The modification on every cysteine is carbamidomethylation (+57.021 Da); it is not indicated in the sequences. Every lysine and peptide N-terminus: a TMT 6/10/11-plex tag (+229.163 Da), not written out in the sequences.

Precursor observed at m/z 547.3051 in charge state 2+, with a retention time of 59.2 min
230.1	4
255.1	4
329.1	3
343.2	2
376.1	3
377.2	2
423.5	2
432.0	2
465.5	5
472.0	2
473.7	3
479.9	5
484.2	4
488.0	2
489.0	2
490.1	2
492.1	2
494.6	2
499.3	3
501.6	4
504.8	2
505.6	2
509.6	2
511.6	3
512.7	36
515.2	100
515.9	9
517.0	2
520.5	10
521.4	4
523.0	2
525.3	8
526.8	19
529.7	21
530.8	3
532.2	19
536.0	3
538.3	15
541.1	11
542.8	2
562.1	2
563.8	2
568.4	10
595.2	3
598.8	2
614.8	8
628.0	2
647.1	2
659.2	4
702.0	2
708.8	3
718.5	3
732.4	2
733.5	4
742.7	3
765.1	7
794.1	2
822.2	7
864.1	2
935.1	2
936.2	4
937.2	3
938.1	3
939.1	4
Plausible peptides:
- VGLCYPR	probable
Molecular formula: C46[13C]4H81N12[15N]O12S
Intensity explained: 10%
Bond coverage: 4 of 6
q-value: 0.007
Protein match: Cell migration-inducing and hyaluronan-binding protein (Cemip, Q8BI06)
Protein's organism: Mus musculus
Order not fixed by the main ion series: G2-L3, P6-R7
Explained peaks: 595.2: y4, 765.1: y6, 329.1: b1, 499.3: b3, 659.2: b4, 822.2: b5, 538.3: parent-H2O++

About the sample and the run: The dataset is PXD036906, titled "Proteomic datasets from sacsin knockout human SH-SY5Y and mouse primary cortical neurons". Origin (species): Mus musculus. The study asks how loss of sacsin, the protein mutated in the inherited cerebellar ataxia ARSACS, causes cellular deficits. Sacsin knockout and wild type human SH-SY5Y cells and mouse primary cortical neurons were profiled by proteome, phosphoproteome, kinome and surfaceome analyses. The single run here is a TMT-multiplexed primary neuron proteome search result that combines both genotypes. Proteolytic enzyme: trypsin. Ion dissociation was performed by CID. The fragment scans are low resolution (about ±0.5 m/z).